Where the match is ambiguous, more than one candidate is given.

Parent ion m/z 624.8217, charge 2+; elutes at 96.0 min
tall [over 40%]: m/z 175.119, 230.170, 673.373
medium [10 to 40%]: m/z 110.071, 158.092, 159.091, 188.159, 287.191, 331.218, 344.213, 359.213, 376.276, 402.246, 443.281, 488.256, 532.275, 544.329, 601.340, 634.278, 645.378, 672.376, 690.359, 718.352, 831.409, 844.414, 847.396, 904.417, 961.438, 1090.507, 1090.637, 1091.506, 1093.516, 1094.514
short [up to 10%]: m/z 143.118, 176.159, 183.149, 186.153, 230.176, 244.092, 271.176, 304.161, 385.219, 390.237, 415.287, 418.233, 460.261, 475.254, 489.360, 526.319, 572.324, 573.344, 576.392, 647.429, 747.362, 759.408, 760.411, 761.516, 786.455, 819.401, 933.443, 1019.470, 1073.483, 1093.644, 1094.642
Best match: [+229.1629]-GMGGWEGGIR - 99%
Chemical formula: C51[13C]4H86N15[15N]O15S
Theoretical neutral mass: 1247.6284 Da
Error: +0.4 ppm
Matched intensity: 43%
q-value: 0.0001
Observed mass: 1247.629 Da
Peak identities: y1 at 175.119, y4 at 402.246, y8 at 831.409, b1 at 287.191, b2 at 418.233, b3 at 475.254, b4 at 532.275, b5 at 718.352, b6 at 847.396, b7 at 904.417, b8 at 961.438, y1-NH3 at 158.092, y2-NH3 at 271.176, y4-NH3 at 385.219, a2 at 390.237, a5 at 690.359, a6 at 819.401, a8 at 933.443, int EGG at 244.092, imm(W) at 159.091, intact tag at 230.170
Likely co-fragmented peptide: [+229.1629]-NVTELNEPLSNEER (3+, m/z 624.99): y2 at 304.161, b2 at 443.281, b3 at 544.329, y5 at 634.278, b4 at 673.373, y6 at 747.362, b5 at 786.455, y7 at 844.414

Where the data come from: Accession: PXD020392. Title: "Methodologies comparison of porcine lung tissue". Sample: Sus scrofa domesticus. The sample: material: lung tissue; tmt mix: control and hydrogen sulfide inhalation lung samples; fraction: fraction 4. Proteolysis was carried out with trypsin. Fragmentation was carried out by HCD, with Orbitrap Fusion Lumos as the instrument.